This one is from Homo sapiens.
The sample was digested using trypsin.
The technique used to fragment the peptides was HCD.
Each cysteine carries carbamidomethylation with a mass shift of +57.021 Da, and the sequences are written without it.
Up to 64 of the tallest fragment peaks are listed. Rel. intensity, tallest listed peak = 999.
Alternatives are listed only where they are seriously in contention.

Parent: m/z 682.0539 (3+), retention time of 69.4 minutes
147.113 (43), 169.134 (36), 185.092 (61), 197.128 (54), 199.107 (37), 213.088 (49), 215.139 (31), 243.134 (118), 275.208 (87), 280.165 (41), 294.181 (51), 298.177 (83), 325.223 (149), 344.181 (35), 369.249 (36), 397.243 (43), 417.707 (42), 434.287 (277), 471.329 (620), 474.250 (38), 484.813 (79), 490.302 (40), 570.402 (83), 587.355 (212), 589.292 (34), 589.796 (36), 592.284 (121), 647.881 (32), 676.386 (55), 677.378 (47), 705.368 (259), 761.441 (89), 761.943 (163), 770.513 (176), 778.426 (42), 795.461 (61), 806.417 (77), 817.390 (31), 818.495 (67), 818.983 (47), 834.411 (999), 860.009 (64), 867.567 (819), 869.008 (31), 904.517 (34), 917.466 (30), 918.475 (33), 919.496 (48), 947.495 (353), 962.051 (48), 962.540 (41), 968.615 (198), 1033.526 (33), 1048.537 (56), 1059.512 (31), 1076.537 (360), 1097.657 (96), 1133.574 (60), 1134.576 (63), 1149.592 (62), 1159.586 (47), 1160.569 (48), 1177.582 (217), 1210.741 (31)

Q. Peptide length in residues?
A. The peptide is 18 residues long.

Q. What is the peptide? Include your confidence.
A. [Carbamyl]-FRSTGLELETPSLVPVKK
Reliability: 99%

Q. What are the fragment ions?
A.
147.113,y1
275.208,y2
471.329,y4
570.402,y5
770.513,y7
867.567,y8
434.287,y8^2
968.615,y9
484.813,y9^2
1097.657,y10
1210.741,y11
592.284,b5
705.368,b6
834.411,b7
417.707,b7^2
947.495,b8
474.250,b8^2
1076.537,b9
1177.582,b10
589.292,b10^2
344.181,b6-18^2
817.390,b7-17
1059.512,b9-17
1160.569,b10-17
677.378,a6
806.417,a7
919.496,a8
1048.537,a9
1149.592,a10
169.134,VP-28 internal
185.092,PS internal
197.128,VP internal
199.107,TP internal
215.139,LE-28 internal
243.134,LE internal
280.165,PSL-18 internal
298.177,PSL internal
325.223,PVK internal
397.243,PSLV internal
589.796,b10^2 iso1